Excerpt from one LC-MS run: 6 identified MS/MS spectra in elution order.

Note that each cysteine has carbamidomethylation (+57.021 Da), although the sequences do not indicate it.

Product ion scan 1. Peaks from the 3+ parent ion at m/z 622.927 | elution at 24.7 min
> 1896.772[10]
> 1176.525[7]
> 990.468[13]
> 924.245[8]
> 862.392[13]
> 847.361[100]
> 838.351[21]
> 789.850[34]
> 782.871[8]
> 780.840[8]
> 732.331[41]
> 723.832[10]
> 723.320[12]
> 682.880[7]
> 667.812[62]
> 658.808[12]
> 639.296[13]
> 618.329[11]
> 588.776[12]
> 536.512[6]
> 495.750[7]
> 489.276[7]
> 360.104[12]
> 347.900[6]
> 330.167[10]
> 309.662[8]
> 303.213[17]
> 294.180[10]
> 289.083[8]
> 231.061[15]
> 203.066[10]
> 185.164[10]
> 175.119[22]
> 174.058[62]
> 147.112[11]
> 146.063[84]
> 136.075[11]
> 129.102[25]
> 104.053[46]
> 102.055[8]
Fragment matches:
| m/z | ion |
|---|---|
| 102.06 | imm(E) |
| 104.05 | imm(M) |
| 146.06 | a1 |
| 174.06 | b1 |
| 175.12 | y1 |
| 203.07 | int. DD-CO |
| 231.06 | int. DD |
| 289.08 | b2 |
| 303.21 | y2 |
| 309.66 | y5++ |
| 360.10 | int. DDE |
| 489.28 | y4 |
| 495.75 | y8++ |
| 588.78 | y10++ |
| 618.33 | y5 |
| 639.30 | y11++ |
| 658.81 | y12-H2O++ |
| 667.81 | y12++ |
| 723.32 | y13-H2O++ |
| 723.83 | y13-NH3++ |
| 732.33 | y13++ |
| 780.84 | y14-H2O++ |
| 789.85 | y14++ |
| 838.35 | y15-H2O++ |
| 847.36 | y15++ |
| 862.39 | y7 |
| 990.47 | y8 |
Top candidate: [+42.0106]-MDDEGTGEKEDEGEKR - confident
PTMs: acetylation on the N-terminus
Molecular formula: C72H115N21O35S
Share of listed intensity explained: 84%
Residues the ladder does not order: G7-E8, E10-D11, G13-E14

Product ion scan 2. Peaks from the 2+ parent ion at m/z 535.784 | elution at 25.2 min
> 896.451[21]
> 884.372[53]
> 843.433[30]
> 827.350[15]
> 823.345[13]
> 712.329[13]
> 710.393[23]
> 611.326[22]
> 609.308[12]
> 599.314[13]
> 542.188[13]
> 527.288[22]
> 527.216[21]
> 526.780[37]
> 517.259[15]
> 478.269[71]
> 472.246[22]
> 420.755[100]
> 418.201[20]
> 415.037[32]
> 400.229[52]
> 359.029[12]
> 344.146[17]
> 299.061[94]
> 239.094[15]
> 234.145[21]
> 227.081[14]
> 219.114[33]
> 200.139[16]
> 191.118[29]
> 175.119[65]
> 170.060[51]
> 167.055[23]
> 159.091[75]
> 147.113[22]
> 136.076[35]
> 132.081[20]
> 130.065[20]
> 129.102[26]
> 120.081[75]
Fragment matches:
| m/z | ion |
|---|---|
| 175.12 | y1 |
| 344.15 | b3 |
| 420.76 | y7++ |
| 472.25 | y4 |
| 478.27 | y8++ |
| 526.78 | prec-H2O++ |
| 599.31 | b5 |
| 611.33 | y5-NH3 |
| 710.39 | y6-NH3 |
| 896.45 | b8 |
Top candidate: DDLVRPAER - fairly confident
PTMs: none
Molecular formula: C44H75N15O16
Share of listed intensity explained: 30%
Residues the ladder does not order: V4-R5, P6-E8

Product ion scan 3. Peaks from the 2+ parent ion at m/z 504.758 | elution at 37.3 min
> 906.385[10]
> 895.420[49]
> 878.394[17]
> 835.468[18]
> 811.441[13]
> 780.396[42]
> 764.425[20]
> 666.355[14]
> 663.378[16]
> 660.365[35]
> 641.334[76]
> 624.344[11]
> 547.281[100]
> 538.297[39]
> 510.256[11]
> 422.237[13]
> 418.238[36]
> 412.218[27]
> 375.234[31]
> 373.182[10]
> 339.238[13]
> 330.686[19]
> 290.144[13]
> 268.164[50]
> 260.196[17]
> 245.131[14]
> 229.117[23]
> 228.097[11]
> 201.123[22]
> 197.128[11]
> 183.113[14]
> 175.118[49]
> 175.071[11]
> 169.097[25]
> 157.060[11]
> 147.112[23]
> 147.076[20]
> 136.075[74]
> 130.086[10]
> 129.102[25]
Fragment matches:
| m/z | ion |
|---|---|
| 136.08 | imm(Y) |
| 175.12 | y1 |
| 201.12 | a2 |
| 229.12 | b2 |
| 375.23 | y3 |
| 538.30 | y4 |
| 666.36 | y5 |
| 780.40 | y6 |
| 878.39 | y7-NH3 |
| 895.42 | y7 |
Top candidate: LDNQYSLR - confident
PTMs: none
Molecular formula: C43H69N13O15
Share of listed intensity explained: 35%
Protein: non-specific serine/threonine protein kinase (AXG93_1962s1450, A0A176WDH3)
Protein positions: 338-345
Protein's organism: Marchantia polymorpha
Residues the ladder does not order: S6-L7
Probably mixed in: SSATIQFQK [z=2] - y1 147.11, b2 175.07, y3 422.24, y5 663.38, y6 764.43, y7 835.47

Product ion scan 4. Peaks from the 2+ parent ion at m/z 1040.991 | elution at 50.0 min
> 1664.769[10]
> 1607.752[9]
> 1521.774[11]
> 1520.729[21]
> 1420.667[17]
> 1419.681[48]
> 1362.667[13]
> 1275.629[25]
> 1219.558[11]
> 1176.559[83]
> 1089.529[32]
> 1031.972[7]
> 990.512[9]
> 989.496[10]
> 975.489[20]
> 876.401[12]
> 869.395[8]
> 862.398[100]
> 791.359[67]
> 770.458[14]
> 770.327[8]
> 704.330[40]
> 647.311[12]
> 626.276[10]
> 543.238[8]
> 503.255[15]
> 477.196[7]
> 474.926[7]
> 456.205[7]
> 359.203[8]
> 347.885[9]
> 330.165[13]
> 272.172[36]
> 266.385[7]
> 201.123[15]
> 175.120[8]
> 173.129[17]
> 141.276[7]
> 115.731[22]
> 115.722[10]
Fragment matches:
| m/z | ion |
|---|---|
| 173.13 | a2 |
| 175.12 | y1 |
| 201.12 | b2 |
| 272.17 | y2 |
| 330.17 | b3 |
| 359.20 | y3 |
| 456.21 | b5-H2O |
| 503.26 | y5 |
| 543.24 | b6-H2O |
| 647.31 | y7 |
| 704.33 | y8 |
| 791.36 | y9 |
| 862.40 | y10 |
| 876.40 | y20++ |
| 975.49 | y11 |
| 1031.97 | prec-H2O++ |
| 1089.53 | y12 |
| 1176.56 | y13 |
| 1275.63 | y14 |
| 1362.67 | y15 |
| 1419.68 | y16 |
| 1520.73 | y17 |
| 1607.75 | y18 |
| 1664.77 | y19 |
Top candidate: SLESGSTGSVSNIASGGSSGSPR - confident
PTMs: none
Molecular formula: C81H137N27O37
Share of listed intensity explained: 79%
Protein: Methyltransferase (AXG93_3756s1280, A0A176VGX0)
Protein positions: 86-108
Protein's organism: Marchantia polymorpha
Residues the ladder does not order: S1-L2, G17-S18, S19-G20

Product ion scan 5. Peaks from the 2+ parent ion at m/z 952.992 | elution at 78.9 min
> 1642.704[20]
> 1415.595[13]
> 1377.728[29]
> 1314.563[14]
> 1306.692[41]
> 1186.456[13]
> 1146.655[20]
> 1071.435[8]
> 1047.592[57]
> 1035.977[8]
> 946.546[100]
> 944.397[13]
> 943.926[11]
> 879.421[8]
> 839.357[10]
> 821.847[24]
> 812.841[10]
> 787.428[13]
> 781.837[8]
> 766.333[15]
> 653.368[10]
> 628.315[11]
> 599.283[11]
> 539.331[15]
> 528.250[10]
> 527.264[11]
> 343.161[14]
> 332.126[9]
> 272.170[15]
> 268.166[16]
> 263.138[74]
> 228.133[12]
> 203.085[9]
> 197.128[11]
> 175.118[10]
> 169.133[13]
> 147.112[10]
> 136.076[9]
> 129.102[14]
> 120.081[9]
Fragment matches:
| m/z | ion |
|---|---|
| 169.13 | int. PV-CO |
| 175.12 | y1 |
| 197.13 | int. PV |
| 203.09 | b2 |
| 268.17 | int. PVA |
| 272.17 | y2 |
| 332.13 | b3 |
| 527.26 | int. PVACV |
| 528.25 | b5 |
| 539.33 | y5 |
| 599.28 | b6 |
| 628.32 | int. PVACVT |
| 653.37 | y6 |
| 787.43 | y15++ |
| 946.55 | y9 |
| 1047.59 | y10 |
| 1146.66 | y11 |
| 1306.69 | y12 |
| 1377.73 | y13 |
Top candidate: MAEPVACVTPPVNPGLPR - confident
PTMs: only the fixed ones
Molecular formula: C83H137N23O24S2
Share of listed intensity explained: 56%
Protein: Ig-like domain-containing protein (MARPO_0023s0068, A0A2R6XCJ3)
Protein positions: 1642-1659
Protein's organism: Marchantia polymorpha
Residues the ladder does not order: M1-A2, P4-V5, P10-V12, P14-L16

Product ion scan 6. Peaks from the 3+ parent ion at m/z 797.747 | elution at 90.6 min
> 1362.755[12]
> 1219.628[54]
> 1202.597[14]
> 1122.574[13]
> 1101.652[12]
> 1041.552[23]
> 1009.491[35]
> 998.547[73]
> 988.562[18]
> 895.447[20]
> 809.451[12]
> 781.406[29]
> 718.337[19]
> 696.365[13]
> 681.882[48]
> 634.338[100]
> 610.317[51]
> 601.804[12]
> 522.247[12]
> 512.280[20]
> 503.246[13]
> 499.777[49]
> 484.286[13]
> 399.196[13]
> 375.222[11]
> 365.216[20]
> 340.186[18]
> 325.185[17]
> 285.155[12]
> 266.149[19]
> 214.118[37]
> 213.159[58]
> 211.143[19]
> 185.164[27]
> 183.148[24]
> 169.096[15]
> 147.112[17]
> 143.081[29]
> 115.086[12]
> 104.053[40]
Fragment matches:
| m/z | ion |
|---|---|
| 104.05 | imm(M) |
| 115.09 | a2 |
| 143.08 | b2 |
| 147.11 | y1 |
| 183.15 | int. PL-CO |
| 185.16 | int. LV-CO |
| 211.14 | int. PL |
| 213.16 | int. LV |
| 214.12 | b3 |
| 285.16 | b4 |
| 325.19 | int. PLN |
| 399.20 | b6 |
| 484.29 | a7 |
| 512.28 | b7 |
| 601.80 | y11-NH3++ |
| 610.32 | y11++ |
| 634.34 | y6 |
| 696.37 | b9-H2O |
| 781.41 | y7 |
| 809.45 | b10-H2O |
| 895.45 | y8 |
| 1009.49 | y9 |
| 1041.55 | b12 |
| 1122.57 | y10 |
| 1202.60 | y11-NH3 |
| 1219.63 | y11 |
Top candidate: AAAAGGITTLVDMPLNNFPSTTTK - confident
PTMs: none
Molecular formula: C104H171N27O35S
Share of listed intensity explained: 68%
Protein: allantoinase (Mp_7g09530, A0AAF6BXT4)
Protein positions: 129-152
Protein's organism: Marchantia polymorpha
Residues the ladder does not order: T8-D12, P19-T23

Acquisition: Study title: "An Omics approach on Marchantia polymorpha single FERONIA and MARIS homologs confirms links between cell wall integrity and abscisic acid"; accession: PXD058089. The origin of the sample is Marchantia polymorpha. Experimental condition: run type: fraction series; material: thallus with rhizoids; pooled conditions: Tak-1, Tak-2, Mpfer-1, Mpmri-1; extract: strong cation exchange fractionation; fraction: SCX fraction 5. For digestion, trypsin was used. Run on Q Exactive Plus, fragmented with HCD.